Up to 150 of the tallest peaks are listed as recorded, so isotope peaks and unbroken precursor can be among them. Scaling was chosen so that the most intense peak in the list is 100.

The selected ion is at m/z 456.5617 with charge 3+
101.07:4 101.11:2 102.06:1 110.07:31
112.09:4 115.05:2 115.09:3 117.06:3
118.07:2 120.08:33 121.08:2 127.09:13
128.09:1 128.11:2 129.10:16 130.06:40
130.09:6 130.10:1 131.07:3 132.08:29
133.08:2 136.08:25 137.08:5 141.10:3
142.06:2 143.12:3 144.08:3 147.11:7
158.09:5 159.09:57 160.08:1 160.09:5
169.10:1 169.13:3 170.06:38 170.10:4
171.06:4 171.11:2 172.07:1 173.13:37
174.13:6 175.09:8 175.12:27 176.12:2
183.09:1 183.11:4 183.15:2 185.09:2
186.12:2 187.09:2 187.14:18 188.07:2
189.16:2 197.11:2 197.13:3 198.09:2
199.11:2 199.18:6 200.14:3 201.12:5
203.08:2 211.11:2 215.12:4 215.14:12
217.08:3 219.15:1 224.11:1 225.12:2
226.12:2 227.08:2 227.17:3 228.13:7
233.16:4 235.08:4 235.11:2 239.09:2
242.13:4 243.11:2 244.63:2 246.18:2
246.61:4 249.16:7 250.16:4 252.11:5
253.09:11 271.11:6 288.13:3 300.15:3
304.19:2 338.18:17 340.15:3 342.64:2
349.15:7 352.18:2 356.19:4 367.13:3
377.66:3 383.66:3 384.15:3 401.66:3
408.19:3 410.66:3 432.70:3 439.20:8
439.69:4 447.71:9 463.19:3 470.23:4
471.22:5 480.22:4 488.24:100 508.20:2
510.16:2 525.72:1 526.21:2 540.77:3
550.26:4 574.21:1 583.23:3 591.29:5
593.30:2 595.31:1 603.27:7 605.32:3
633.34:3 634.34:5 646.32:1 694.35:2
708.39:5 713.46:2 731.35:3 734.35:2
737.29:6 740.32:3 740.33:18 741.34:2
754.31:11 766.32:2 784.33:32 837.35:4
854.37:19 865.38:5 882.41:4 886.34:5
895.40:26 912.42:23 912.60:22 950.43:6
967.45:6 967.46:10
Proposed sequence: WTILNHDPSER 99%
Backbone bonds with an ion: 8 of 10
Protein match: UspA domain-containing protein (DASC09_049900, A0AAV5QST6)
Neutral mass: 1366.663 Da
Order taken from the database: P8-E10
Fragment matches: imm. E at 102.06 | imm. H at 110.07 | imm. R-NH3 at 112.09 | y1-NH3 at 158.09 | imm. W at 159.09 | imm. W 13C at 160.09 | y1 at 175.12 | y1 13C at 176.12 | y4^2 at 244.63 | b2 at 288.13 | int(NHD) at 367.13 | y4-H2O at 470.23 | y4-NH3 at 471.22 | int(LNHD) at 480.22 | y4 at 488.24 | y9^2 at 540.77 | y10^2 at 591.29 | y5 at 603.27 | y6 at 740.33 | y6 13C at 741.34 | y7-NH3 at 837.35 | y7 at 854.37 | y8-NH3 at 950.43 | y8 at 967.46

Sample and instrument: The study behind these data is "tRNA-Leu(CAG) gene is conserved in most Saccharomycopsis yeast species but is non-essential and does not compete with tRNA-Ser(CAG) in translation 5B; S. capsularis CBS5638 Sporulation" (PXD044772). Origin (species): Saccharomycopsis capsularis. Experimental condition: strain: CBS5638; material: cells; treatment: sporulation; time: 24 days; medium: YM agar. The protease here was trypsin. Spectrometer: Q Exactive. Fragment peaks have been charge-reduced to 1+ wherever their charge could be determined.